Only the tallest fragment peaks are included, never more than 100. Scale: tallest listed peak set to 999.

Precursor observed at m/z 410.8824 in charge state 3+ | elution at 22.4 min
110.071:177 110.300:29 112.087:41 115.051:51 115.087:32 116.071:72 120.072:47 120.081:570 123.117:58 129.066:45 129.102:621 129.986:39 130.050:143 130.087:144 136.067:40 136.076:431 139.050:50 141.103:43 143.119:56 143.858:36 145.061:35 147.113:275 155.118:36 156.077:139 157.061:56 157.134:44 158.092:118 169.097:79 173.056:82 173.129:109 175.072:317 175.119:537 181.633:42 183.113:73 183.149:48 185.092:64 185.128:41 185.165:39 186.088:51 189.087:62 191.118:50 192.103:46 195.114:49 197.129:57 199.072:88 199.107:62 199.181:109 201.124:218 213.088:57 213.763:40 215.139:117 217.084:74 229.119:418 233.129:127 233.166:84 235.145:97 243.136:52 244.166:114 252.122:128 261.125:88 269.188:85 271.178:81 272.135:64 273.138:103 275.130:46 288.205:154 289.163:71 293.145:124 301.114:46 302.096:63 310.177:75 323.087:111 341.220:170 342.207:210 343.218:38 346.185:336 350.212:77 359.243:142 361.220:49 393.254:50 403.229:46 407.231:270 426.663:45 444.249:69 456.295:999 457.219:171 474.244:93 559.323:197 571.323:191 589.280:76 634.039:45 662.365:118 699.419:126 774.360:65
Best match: DSESLKDPALR
Assignment confidence: 99%
Alternatives: none close
Modified residues: none
Elemental formula: C51H87N15O20
Precursor error: +0.2 ppm
Matched intensity: 24%
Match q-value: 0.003
Peak assignments: {"Imm-R-NH3": 112.087, "y1-NH3": 158.092, "a2": 175.072, "y1": 175.119, "y2-NH3": 271.178, "y2": 288.205, "y6++": 350.212, "y3": 359.243, "internal-SLKD": 444.249, "y4": 456.295, "y5": 571.323, "y6": 699.419}

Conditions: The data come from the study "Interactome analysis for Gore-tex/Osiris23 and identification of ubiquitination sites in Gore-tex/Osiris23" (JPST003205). Sample origin: Drosophila melanogaster. Sample details: strain: Schneider 2 (S2) cells; material: cultured cells; medium: Sf-900II serum-free medium. Proteins were digested with trypsin.